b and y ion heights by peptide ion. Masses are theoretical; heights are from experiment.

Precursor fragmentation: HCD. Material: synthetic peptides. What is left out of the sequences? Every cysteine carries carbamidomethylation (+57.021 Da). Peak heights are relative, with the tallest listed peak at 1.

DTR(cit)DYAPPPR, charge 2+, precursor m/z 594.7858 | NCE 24
217.082 (0.080) (b2)
272.172 (0.020) (y2)
369.224 (0.110) (y3)
374.167 (0.070) (b3)
466.277 (1.000) (y4)
486.749 (0.110) (y8++)
489.194 (0.070) (b4)
537.314 (0.290) (y5)
652.257 (0.060) (b5)
700.378 (0.140) (y6)
723.294 (0.100) (b6)
815.405 (0.240) (y7)
820.347 (0.010) (b7)
972.490 (0.020) (y8)

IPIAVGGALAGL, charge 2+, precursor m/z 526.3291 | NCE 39
132.102 (0.860) (y1)
189.123 (1.000) (y2)
211.144 (0.270) (b2)
260.160 (0.090) (y3)
324.228 (0.090) (b3)
395.265 (0.300) (b4)
494.334 (0.150) (b5)
551.355 (0.040) (b6)
608.377 (0.170) (b7)
679.414 (0.680) (b8)
792.498 (0.120) (b9)

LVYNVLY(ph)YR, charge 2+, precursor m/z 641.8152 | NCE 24
175.119 (0.030) (y1)
213.160 (0.530) (b2)
338.182 (0.100) (y2)
376.223 (0.110) (b3)
397.186 (0.020) (y5++)
454.207 (0.010) (y6++)
490.266 (0.170) (b4)
535.739 (0.550) (y7++)
581.212 (0.360) (y3)
585.273 (0.040) (y8++)
589.334 (0.190) (b5)
694.296 (1.000) (y4)
702.419 (0.030) (b6)
793.364 (0.340) (y5)
907.407 (0.380) (y6)
945.448 (0.010) (b7)
1070.471 (0.760) (y7)
1169.539 (0.030) (y8)

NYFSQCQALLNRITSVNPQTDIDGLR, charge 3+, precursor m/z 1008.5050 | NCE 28
175.119 (0.161) (y1)
278.114 (0.645) (b2)
345.224 (0.887) (y3)
425.182 (0.693) (b3)
460.251 (0.065) (y4)
507.764 (0.274) (y9++)
512.214 (0.081) (b4)
564.786 (0.081) (y10++)
573.336 (0.339) (y5)
688.362 (0.081) (y6)
789.410 (0.177) (y7)
800.303 (0.065) (b6)
842.952 (0.129) (y15++)
899.974 (0.210) (y16++)
917.469 (0.113) (y8)
956.516 (0.242) (y17++)
1013.058 (0.242) (y18++)
1014.521 (1.000) (y9)
1048.577 (0.306) (y19++)
1112.606 (0.258) (y20++)
1128.564 (0.371) (y10)
1192.621 (0.323) (y21++)
1227.633 (0.129) (y11)
1256.651 (0.194) (y22++)
1300.167 (0.436) (y23++)
1314.665 (0.129) (y12)
1373.701 (0.274) (y24++)
1415.713 (0.097) (y13)

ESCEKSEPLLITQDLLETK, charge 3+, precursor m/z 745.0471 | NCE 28
147.113 (0.060) (y1)
217.082 (0.040) (b2)
248.160 (0.170) (y2)
377.113 (0.020) (b3)
377.203 (0.130) (y3)
423.732 (0.030) (y7++)
474.192 (0.120) (b8++)
474.256 (0.120) (y8++)
490.287 (0.120) (y4)
506.155 (0.020) (b4)
530.734 (0.140) (b9++)
530.798 (0.030) (y9++)
587.276 (0.230) (b10++)
603.371 (0.120) (y5)
634.250 (0.030) (b5)
643.818 (0.050) (b11++)
692.408 (0.040) (y12++)
694.342 (0.060) (b12++)
718.398 (0.310) (y6)
721.282 (0.020) (b6)
815.885 (0.020) (b14++)
846.457 (0.340) (y7)
850.325 (0.140) (b7)
947.504 (1.000) (y8)
1009.030 (0.020) (y17++)
1060.589 (0.330) (y9)
1173.546 (0.330) (b10)
1286.630 (0.080) (b11)

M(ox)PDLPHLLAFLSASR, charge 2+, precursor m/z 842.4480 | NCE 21
175.119 (0.048) (y1)
245.095 (0.119) (b2)
333.188 (0.048) (y3)
360.122 (0.143) (b3)
420.220 (0.095) (y4)
473.206 (0.857) (b4)
533.304 (0.048) (y5)
570.259 (0.048) (b5)
606.348 (0.190) (y11++)
662.890 (0.214) (y12++)
680.373 (0.095) (y6)
707.318 (0.048) (b6)
720.404 (0.929) (y13++)
751.410 (0.190) (y7)
820.402 (0.167) (b7)
864.494 (0.167) (y8)
933.486 (0.119) (b8)
977.578 (0.071) (y9)
1004.523 (0.071) (b9)
1211.690 (1.000) (y11)
1264.676 (0.048) (b11)
1324.774 (0.119) (y12)
1509.777 (0.048) (b14)

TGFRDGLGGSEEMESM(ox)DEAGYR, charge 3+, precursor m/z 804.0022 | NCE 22
175.119 (0.020) (y1)
395.204 (0.030) (y3)
466.241 (0.030) (y4)
472.693 (0.030) (y8++)
539.252 (0.020) (b11++)
595.283 (0.030) (y5)
602.734 (0.020) (y10++)
603.773 (0.070) (b12++)
669.293 (0.030) (b13++)
710.310 (0.040) (y6)
733.814 (0.030) (b14++)
747.378 (0.020) (b7)
777.330 (0.020) (b15++)
804.400 (1.000) (b8)
857.346 (0.030) (y7)
861.421 (0.020) (b9)
944.378 (0.080) (y8)
948.453 (0.010) (b10)
1073.420 (0.050) (y9)
1077.496 (0.020) (b11)
1204.461 (0.030) (y10)
1206.539 (0.050) (b12)
1333.504 (0.010) (y11)
1337.579 (0.010) (b13)
1466.622 (0.010) (b14)

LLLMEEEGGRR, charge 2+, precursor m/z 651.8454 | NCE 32
175.119 (0.510) (y1)
227.175 (1.000) (b2)
287.656 (0.070) (y5++)
340.259 (0.370) (b3)
352.178 (0.150) (y6++)
416.699 (0.050) (y7++)
445.263 (0.200) (y4)
471.300 (0.030) (b4)
482.219 (0.210) (y8++)
538.761 (0.660) (y9++)
574.306 (0.200) (y5)
595.303 (0.400) (y10++)
600.343 (0.030) (b5)
703.348 (0.170) (y6)
729.385 (0.030) (b6)
832.391 (0.180) (y7)
858.428 (0.020) (b7)
963.431 (0.230) (y8)
1076.515 (0.180) (y9)
1128.572 (0.160) (b10)
1189.599 (0.020) (y10)